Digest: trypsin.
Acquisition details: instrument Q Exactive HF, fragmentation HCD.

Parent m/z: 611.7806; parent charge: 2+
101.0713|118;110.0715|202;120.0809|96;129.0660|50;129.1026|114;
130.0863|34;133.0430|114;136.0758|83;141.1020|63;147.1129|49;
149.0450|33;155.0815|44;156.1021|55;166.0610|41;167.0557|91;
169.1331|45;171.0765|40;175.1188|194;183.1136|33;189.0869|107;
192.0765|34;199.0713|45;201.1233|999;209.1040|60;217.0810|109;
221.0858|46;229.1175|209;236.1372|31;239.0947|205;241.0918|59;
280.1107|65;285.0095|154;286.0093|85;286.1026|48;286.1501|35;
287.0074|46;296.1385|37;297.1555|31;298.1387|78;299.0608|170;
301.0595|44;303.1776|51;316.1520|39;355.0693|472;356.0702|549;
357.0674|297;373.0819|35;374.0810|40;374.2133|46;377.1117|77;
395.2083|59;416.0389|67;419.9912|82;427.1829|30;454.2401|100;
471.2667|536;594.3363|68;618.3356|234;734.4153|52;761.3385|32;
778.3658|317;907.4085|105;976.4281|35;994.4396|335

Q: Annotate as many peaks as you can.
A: 175.1188 is y1, 303.1776 is y2, 374.2133 is y3, 471.2667 is y4, 618.3356 is y5, 778.3658 is y6, 907.4085 is y7, 994.4396 is y8, 229.1175 is b2, 316.1520 is b3, 286.1501 is y2-NH3, 454.2401 is y4-NH3, 761.3385 is y6-NH3, 976.4281 is y8-H2O, 298.1387 is b3-H2O, 427.1829 is b4-H2O, 201.1233 is a2, 189.0869 is int. SE-CO, 199.0713 is int. SE-H2O, 217.0810 is int. SE, 297.1555 is int. PAQ, 377.1117 is int. SEC[Carbamidomethyl], 101.0713 is imm Q, 120.0809 is imm F, 133.0430 is imm C(cam)

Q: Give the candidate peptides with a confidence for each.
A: DISEC[Carbamidomethyl]FPAQR (0.99)

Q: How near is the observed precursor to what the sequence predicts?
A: From the calculated m/z, 611.7797, an error of +1.5 ppm follows.

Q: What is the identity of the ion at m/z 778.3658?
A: The signal at m/z 778.3658 corresponds to y6, namely the last 6 residues (CFPAQR), charge 1+.

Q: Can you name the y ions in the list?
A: y1, y2, y3, y4, y5, y6, y7 and y8.

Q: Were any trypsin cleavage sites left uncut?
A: None present.